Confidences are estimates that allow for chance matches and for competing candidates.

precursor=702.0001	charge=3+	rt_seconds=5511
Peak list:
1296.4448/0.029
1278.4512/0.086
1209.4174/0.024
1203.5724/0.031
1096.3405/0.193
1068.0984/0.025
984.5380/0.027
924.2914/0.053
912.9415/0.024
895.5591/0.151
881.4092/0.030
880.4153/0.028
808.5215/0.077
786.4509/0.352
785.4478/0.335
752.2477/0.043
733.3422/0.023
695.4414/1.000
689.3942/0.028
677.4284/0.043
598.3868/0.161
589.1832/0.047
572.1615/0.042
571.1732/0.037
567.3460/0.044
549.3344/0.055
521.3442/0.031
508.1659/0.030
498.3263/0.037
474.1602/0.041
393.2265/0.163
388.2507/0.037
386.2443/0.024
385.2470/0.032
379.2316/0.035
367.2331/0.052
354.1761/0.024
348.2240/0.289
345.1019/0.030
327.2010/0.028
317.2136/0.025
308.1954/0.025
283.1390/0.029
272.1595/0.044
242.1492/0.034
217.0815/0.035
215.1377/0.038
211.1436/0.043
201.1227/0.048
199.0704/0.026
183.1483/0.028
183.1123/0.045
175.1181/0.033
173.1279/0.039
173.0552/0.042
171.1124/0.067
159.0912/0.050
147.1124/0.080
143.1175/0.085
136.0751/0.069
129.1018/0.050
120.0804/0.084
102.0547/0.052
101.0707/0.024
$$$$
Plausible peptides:
* WGDDDYGDGDLSLPPLAGLK - almost certain, 99%
Precursor mass error: -0.6 ppm
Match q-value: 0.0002
Source protein: RNA helicase (AXG93_1923s1700, A0A176VDJ7)
Residues: 80-99
Measured neutral mass: 2102.978 Da
Order taken from the database: W1-D4, G7-D8, G9-D10, P15-L16, G18-L19
Assigned peaks:
| m/z | ion |
|---|---|
| 129.1018 | y1-H2O |
| 136.0751 | imm(Y) |
| 143.1175 | internal GL-CO |
| 147.1124 | y1 |
| 159.0912 | imm(W) |
| 171.1124 | internal GL |
| 173.0552 | internal GD |
| 173.1279 | internal LS-CO |
| 183.1123 | internal LS-H2O |
| 183.1483 | internal LP-CO |
| 201.1227 | internal LS |
| 211.1436 | internal LP |
| 242.1492 | internal LAG |
| 308.1954 | internal LPP |
| 317.2136 | y3 |
| 345.1019 | internal GDGD |
| 348.2240 | y7(2+) |
| 379.2316 | internal PPLA |
| 388.2507 | y4 |
| 474.1602 | b4 |
| 549.3344 | internal PPLAGL |
| 571.1732 | b5-H2O |
| 589.1832 | b5 |
| 598.3868 | y6 |
| 695.4414 | y7 |
| 752.2477 | b6 |
| 808.5215 | y8 |
| 895.5591 | y9 |
| 924.2914 | b8 |
| 1096.3405 | b10 |
| 1209.4174 | b11 |
| 1278.4512 | b12-H2O |
| 1296.4448 | b12 |

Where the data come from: The origin of the sample is Marchantia polymorpha. Conditions of this sample: run type: fraction series; material: thallus with rhizoids; pooled conditions: Tak-1, Tak-2, Mpfer-1, Mpmri-1; extract: strong cation exchange fractionation; fraction: SCX fraction 6. Digestion of the proteins employed trypsin. Setup: Q Exactive Plus, HCD.